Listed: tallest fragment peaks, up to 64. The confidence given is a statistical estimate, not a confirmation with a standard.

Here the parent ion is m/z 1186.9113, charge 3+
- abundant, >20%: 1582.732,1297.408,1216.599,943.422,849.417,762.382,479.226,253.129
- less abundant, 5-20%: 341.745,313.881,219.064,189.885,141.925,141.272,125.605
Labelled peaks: 253.129 = y2 +PH; 479.226 = y4 +PE; 762.382 = y7 +PSV; 849.417 = y8 +S; 1216.599 = y12
Likeliest peptide: EQVDEWTVETVEVVNSLQQQPQAASPSVPEPH as its M+1 isotope
Estimated confidence: 0.60

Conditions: Material from Homo sapiens was analysed. Ions fragmented via HCD.